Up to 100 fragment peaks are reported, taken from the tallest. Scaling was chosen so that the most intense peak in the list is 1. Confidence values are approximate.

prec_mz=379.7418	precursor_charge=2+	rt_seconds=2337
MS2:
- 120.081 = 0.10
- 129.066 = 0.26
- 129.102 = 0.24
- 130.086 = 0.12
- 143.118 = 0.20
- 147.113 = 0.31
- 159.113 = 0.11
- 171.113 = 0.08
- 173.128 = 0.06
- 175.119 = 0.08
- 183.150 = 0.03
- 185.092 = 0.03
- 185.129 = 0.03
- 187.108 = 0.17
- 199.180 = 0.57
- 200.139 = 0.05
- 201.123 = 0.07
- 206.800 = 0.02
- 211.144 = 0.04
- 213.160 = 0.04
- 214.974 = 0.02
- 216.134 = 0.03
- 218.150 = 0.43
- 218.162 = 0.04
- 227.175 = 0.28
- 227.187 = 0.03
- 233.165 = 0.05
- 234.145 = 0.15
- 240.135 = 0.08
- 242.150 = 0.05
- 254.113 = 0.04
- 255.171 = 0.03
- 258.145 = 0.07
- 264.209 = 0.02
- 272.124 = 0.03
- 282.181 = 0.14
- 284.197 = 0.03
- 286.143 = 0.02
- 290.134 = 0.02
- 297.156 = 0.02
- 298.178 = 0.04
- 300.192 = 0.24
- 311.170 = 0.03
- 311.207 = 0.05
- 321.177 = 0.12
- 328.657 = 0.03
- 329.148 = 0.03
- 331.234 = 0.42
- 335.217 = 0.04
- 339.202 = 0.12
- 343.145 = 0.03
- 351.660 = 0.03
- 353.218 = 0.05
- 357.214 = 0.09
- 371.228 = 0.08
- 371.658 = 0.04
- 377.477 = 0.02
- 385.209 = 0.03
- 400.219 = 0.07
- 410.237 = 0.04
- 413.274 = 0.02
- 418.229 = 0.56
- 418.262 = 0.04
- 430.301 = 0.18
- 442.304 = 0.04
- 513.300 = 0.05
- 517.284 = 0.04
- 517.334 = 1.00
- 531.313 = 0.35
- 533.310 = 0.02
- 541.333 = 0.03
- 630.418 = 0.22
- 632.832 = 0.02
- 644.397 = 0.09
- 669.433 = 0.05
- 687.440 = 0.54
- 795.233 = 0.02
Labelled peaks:
b2: 129.066
y1-H2O: 129.102
y1-NH3: 130.086
int. GL-CO: 143.118
y1: 147.113
int. SV-CO: 159.113
int. GL: 171.113
int. LA: 185.129
int. SV: 187.108
y2-H2O: 200.139
y2-NH3: 201.123
int. VL: 213.160
y2: 218.150
int. GLS-H2O: 240.135
b3: 242.150
int. GLS: 258.145
int. LSV-H2O: 282.181
int. VLA: 284.197
int. LSV: 300.192
b4-H2O: 311.170
y3: 331.234
y7-H2O(2+): 335.217
int. GLSV: 357.214
precursor-NH3(2+): 371.228
b5-H2O: 410.237
y4-NH3: 413.274
y4: 430.301
y5: 517.334
b6: 541.333
y6: 630.418
y7-H2O: 669.433
y7: 687.440
Candidates, best first:
1. AGLSVLAK (secure, 99%)
Chemical formula: C34H63N9O10
Calculated monoisotopic mass: 757.4698 Da
Intensity explained: 60%
Bonds covered: 7 of 7
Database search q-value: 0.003
Precursor neutral mass: 757.469 Da
Stretches of unproven order: none

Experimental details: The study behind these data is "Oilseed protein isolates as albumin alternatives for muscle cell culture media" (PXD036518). Peptides were produced with trypsin as the protease. Instrument: Orbitrap Exploris 480, HCD.